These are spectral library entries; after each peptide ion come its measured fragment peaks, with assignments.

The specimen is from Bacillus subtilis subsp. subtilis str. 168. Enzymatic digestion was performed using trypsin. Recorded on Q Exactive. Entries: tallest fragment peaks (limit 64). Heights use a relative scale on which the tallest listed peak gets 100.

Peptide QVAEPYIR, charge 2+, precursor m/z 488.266
```
101.071 / 2 "a1+",
102.055 / 11 "imm. E",
129.066 / 2,
136.076 / 3 "imm. Y",
138.092 / 4,
150.035 / 1,
155.081 / 1,
155.118 / 4,
157.097 / 2,
158.092 / 2 "y1-NH3+",
173.092 / 5 "internal-AE-CO",
175.119 / 20 "y1+",
182.129 / 56,
183.113 / 33,
184.060 / 2,
200.139 / 29 "a2+",
201.087 / 17 "internal-AE",
205.101 / 1,
210.124 / 18 "b2-H2O+",
210.720 / 5,
211.107 / 3 "b2-NH3+",
220.021 / 2,
228.135 / 4 "b2+",
228.977 / 1,
233.128 / 4 "internal-PY-CO",
247.999 / 3,
249.159 / 1,
254.150 / 3,
261.123 / 5 "internal-PY",
266.010 / 9,
271.176 / 4 "a3+",
281.161 / 6 "b3-H2O+",
282.145 / 9 "b3-NH3+",
284.020 / 3,
288.203 / 4 "y2+",
294.970 / 4,
328.957 / 3,
374.209 / 2 "internal-PYI",
381.985 / 5,
382.207 / 1,
399.995 / 16,
410.203 / 6 "b4-H2O+",
416.031 / 4,
417.032 / 15,
418.010 / 17,
451.268 / 6 "y3+",
471.037 / 1,
531.291 / 7 "y4-NH3+",
548.319 / 100 "y4+",
659.350 / 5 "y5-H2O+",
670.317 / 2 "b6-H2O+",
677.361 / 10 "y5+",
730.383 / 2 "y6-H2O+",
742.422 / 1,
748.399 / 58 "y6+",
847.463 / 3 "y7+",
957.516 / 11
```
How sure: firm, 99%

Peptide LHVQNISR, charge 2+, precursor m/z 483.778
```
110.072 / 53 "imm. H",
113.652 / 3,
129.103 / 15,
130.086 / 12,
131.016 / 4,
138.066 / 4,
147.112 / 10,
148.043 / 11,
150.988 / 31,
152.983 / 33,
166.061 / 39,
173.129 / 6,
175.119 / 16 "y1+",
178.133 / 10,
209.139 / 18 "internal-HV-CO",
211.223 / 21,
223.155 / 23 "a2+",
225.006 / 6,
234.124 / 34,
237.134 / 16 "internal-HV",
240.036 / 37,
242.031 / 32,
251.150 / 100 "b2+",
262.143 / 5,
285.043 / 4,
305.018 / 3,
350.219 / 13 "b3+",
427.234 / 5 "y7++",
489.283 / 8 "y4+",
594.279 / 10,
600.298 / 6,
617.337 / 45 "y5+",
716.403 / 87 "y6+",
980.394 / 4
```
How sure: firm, 99%

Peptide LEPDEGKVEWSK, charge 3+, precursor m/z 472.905
```
102.056 / 19 "imm. E",
129.102 / 48 "y1-H2O+",
130.066 / 9,
130.086 / 21 "y1-NH3+",
136.075 / 12,
143.118 / 8,
147.113 / 29 "y1+",
159.092 / 5 "imm. W",
175.119 / 7,
185.092 / 14 "internal-PD-CO",
197.129 / 12,
213.087 / 33 "internal-PD",
213.107 / 4,
215.139 / 100 "a2+",
216.138 / 14 "y2-H2O+",
228.135 / 5,
234.144 / 20 "y2+",
243.135 / 24 "b2+",
247.105 / 4,
342.130 / 8 "internal-EPD",
420.227 / 8 "y3+",
501.787 / 4,
549.266 / 12 "y4+",
588.291 / 5,
648.332 / 7 "y5+",
833.461 / 4 "y7+",
962.483 / 8 "y8+",
1077.519 / 8 "y9+",
1341.079 / 5
```
How sure: firm, 99%